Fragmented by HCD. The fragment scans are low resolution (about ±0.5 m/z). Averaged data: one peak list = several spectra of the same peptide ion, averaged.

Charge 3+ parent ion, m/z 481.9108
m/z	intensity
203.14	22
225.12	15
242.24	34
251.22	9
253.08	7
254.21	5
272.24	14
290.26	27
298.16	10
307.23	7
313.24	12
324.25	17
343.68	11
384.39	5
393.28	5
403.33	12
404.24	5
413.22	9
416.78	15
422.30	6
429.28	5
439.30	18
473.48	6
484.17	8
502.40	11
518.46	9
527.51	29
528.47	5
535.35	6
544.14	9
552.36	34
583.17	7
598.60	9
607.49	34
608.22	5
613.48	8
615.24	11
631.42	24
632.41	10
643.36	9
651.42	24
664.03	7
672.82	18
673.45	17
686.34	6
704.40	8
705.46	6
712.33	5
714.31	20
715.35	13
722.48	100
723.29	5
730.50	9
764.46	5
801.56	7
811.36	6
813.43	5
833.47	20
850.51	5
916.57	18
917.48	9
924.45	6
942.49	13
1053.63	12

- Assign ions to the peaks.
  - 403.33: y3 +L(+6.02)HK
- 502.40: y4 +V
- 631.42: y5 +E
- 730.50: y6 +V
- 801.56: y7 +A
- 916.57: y8 +D
- 1053.63: y9 +H
- 527.51: y9²⁺
- 607.49: y10²⁺ +C(+57.02)
- 672.82: y11²⁺ +M
- 643.36: b5
- 714.31: b6 +A
- 813.43: b7 +V
- 942.49: b8 +E
- 613.48: y5-H2O
- 518.46: y9-H2O²⁺
- 664.03: y11-H2O²⁺
- 924.45: b8-H2O
- 203.14: a2
- 615.24: a5
- 632.41: y5 13C
- 917.48: y8 13C

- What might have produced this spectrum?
  VMC(+57.02)HDAVEVL(+6.02)HK
ID confidence: confident, 99%
Also possible: none close